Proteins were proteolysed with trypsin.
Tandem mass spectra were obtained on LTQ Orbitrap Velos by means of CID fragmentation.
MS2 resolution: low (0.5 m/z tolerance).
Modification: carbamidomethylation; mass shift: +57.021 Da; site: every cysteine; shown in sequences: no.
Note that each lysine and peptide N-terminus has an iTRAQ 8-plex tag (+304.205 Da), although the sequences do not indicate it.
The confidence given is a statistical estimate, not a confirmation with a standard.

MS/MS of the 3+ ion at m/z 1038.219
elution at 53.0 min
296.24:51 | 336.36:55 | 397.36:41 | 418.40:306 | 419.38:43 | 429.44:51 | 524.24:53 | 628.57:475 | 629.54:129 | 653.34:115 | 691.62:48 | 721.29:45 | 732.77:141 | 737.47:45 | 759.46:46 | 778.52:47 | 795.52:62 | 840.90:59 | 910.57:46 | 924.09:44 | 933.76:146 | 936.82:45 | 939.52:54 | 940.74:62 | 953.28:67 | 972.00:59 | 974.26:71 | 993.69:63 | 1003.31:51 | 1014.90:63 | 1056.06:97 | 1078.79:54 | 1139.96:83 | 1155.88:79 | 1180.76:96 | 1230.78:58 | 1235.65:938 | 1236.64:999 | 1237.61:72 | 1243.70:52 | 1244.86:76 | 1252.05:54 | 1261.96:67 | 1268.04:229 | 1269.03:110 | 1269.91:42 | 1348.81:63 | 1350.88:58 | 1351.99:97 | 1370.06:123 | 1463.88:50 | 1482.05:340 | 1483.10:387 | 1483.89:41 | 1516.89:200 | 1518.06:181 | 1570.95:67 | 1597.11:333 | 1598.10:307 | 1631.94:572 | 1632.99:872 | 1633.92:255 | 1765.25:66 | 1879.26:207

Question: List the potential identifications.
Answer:
#1 LPIPDSQVLTIDPALPVEDAAEDYAR [very strong]

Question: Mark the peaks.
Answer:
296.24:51 n/a | 336.36:55 n/a | 397.36:41 n/a | 418.40:306 b1 | 419.38:43 b1 13C | 429.44:51 n/a | 524.24:53 n/a | 628.57:475 b3 | 629.54:129 b3 13C | 653.34:115 y5 | 691.62:48 n/a | 721.29:45 n/a | 732.77:141 b11-H2O++ | 737.47:45 n/a | 759.46:46 n/a | 778.52:47 y7-NH3 | 795.52:62 y7 | 840.90:59 n/a | 910.57:46 y8 | 924.09:44 n/a | 933.76:146 n/a | 936.82:45 n/a | 939.52:54 n/a | 940.74:62 n/a | 953.28:67 n/a | 972.00:59 n/a | 974.26:71 n/a | 993.69:63 n/a | 1003.31:51 n/a | 1014.90:63 n/a | 1056.06:97 n/a | 1078.79:54 n/a | 1139.96:83 n/a | 1155.88:79 n/a | 1180.76:96 n/a | 1230.78:58 b21++ | 1235.65:938 y11 | 1236.64:999 n/a | 1237.61:72 n/a | 1243.70:52 n/a | 1244.86:76 n/a | 1252.05:54 n/a | 1261.96:67 n/a | 1268.04:229 b9 | 1269.03:110 b9 13C | 1269.91:42 n/a | 1348.81:63 y12 | 1350.88:58 b10-H2O | 1351.99:97 b10-NH3 | 1370.06:123 n/a | 1463.88:50 n/a | 1482.05:340 b11 | 1483.10:387 b11 13C | 1483.89:41 n/a | 1516.89:200 y14 | 1518.06:181 y14 13C | 1570.95:67 n/a | 1597.11:333 b12 | 1598.10:307 b12 13C | 1631.94:572 y15 | 1632.99:872 n/a | 1633.92:255 n/a | 1765.25:66 b14 | 1879.26:207 n/a

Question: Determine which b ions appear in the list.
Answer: b1, b3, b9, b11, b12, b14 and b21.

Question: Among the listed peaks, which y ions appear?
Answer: y5, y7, y8, y11, y12, y14 and y15.

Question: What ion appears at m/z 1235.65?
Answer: Peak m/z 1235.65 -> y11: the last 11 residues (PVEDAAEDYAR), charge 1+.

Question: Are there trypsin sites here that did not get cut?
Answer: No site was missed.